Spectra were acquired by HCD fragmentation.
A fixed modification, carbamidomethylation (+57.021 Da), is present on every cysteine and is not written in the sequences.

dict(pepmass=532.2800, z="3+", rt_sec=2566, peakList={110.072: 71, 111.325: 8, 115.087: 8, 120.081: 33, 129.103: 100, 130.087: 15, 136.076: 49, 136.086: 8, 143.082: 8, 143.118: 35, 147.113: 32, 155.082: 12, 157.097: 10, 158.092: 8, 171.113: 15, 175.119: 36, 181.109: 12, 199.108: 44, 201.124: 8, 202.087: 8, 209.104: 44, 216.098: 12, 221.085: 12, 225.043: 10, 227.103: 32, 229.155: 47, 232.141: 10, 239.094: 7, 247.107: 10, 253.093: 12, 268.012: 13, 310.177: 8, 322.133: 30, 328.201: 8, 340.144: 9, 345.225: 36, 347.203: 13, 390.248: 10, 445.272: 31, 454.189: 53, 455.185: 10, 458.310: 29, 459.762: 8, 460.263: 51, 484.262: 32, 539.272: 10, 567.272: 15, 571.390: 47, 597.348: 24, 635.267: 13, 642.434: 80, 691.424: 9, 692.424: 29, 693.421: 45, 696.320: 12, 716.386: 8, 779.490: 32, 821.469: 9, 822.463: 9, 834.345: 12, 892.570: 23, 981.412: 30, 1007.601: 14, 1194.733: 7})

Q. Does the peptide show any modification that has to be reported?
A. The answer is no.

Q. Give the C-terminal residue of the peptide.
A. Arginine (R).

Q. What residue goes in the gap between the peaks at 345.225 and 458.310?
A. That is a gap of 113.085, so it matches leucine or isoleucine (L/I) (residue mass 113.084).

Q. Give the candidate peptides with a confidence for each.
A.
1) YEGTHDIHALILGR | high, 90%

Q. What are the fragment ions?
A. imm. H (110.07), imm. Y (136.08), y(1)-NH3 (158.09), y(1) (175.12), y(2) (232.14), y(3)-NH3 (328.20), y(3) (345.23), y(7)++ (390.25), y(4) (458.31), y(5) (571.39), y(6) (642.43), y(13)++ (716.39), y(7) (779.49), y(8) (892.57), y(9) (1007.60)

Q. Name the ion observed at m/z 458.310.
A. m/z 458.310 is y(4): the last 4 residues (ILGR), charge 1+.